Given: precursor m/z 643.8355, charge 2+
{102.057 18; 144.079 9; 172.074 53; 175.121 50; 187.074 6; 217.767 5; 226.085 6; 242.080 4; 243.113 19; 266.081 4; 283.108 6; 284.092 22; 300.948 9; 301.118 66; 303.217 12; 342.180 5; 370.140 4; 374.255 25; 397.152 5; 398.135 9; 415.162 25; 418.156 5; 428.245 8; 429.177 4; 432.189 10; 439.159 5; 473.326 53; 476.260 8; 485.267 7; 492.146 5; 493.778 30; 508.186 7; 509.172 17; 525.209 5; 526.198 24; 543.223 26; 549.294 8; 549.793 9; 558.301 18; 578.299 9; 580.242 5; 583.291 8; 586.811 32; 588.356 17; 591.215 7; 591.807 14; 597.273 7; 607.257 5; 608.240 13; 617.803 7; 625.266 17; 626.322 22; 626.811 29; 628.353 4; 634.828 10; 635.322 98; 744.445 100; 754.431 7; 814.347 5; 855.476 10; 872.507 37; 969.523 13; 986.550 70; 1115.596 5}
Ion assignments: y1 175.12, y2 303.22, y3 374.26, y4 473.33, y5 588.36, y7 744.45, y8 872.51, y9 986.55, y9^2 493.78, y10 1115.60, y10^2 558.30, y11^2 586.81, b2 172.07, b3 301.12, b4 415.16, b5 543.22, b8 814.35, y6-NH3 628.35, y8-NH3 855.48, y8-NH3^2 428.25, y9-NH3 969.52, y9-NH3^2 485.27, y10-H2O^2 549.29, y10-NH3^2 549.79, y11-NH3^2 578.30, b3-H2O 283.11, b3-NH3 284.09, b4-H2O 397.15, b4-NH3 398.14, b5-H2O 525.21, b5-NH3 526.20, b6-NH3 625.27, a2 144.08, precursor-H2O^2 634.83, precursor-NH3^2 635.32, internal GE 187.07, internal NQ 243.11, internal NQV 342.18, internal GENQ 429.18, imm E 102.06
Interpretation: NGENQVGDVAKR
Estimated probability: 99%
Molecular formula: C51H87N19O20
Precursor error: +14.7 ppm
Explained intensity: 82%
Cleavages seen: 10 of 11
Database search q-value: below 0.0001
Residues the ladder does not order: V6-G7

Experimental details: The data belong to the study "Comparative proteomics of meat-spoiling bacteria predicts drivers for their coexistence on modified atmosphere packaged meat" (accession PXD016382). Conditions of this sample: material: bacterial cells; medium: meat simulation medium; time: exponential growth phase. Protease: trypsin. Fragment spectra were generated by HCD and measured on Q Exactive HF-X.